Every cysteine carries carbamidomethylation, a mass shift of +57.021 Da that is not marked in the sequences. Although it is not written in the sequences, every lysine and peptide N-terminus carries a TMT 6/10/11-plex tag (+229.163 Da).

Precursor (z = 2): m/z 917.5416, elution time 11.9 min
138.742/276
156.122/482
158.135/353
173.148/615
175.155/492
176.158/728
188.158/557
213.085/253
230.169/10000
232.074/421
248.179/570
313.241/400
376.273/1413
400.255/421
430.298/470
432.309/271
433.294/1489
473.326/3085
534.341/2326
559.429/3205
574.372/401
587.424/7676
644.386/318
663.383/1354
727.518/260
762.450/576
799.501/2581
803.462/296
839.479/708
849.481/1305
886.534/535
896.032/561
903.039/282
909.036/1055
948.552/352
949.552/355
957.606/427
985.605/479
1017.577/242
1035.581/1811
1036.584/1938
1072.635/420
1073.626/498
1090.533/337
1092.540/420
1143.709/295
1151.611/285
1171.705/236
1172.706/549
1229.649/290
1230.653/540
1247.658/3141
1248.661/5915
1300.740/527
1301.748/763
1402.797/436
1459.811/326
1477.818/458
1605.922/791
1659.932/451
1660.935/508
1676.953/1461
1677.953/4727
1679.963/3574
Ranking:
#1 KPDSVSVETGK, probability 99%
Error: -7.1 ppm
Bond coverage: 9 of 10
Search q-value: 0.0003
Interpreted peaks:
- int. PD, 213.085
- tag ion, 230.169
- y1, 376.273
- y2, 433.294
- y3, 534.341
- a1, 559.429
- b1, 587.424
- y4, 663.383
- y5, 762.450
- b3, 799.501
- y6, 849.481
- b4, 886.534
- precursor-17^2+, 909.036
- y7, 948.552
- y7 M+1, 949.552
- a5, 957.606
- b5, 985.605
- y8-18, 1017.577
- y8, 1035.581
- y8 M+1, 1036.584
- b6, 1072.635
- a7, 1143.709
- b7, 1171.705
- y10-18, 1229.649
- y10, 1247.658
- b8, 1300.740
- b8 M+1, 1301.748

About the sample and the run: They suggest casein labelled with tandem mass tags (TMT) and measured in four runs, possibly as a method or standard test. Digestion: trypsin. Ion dissociation was performed by HCD.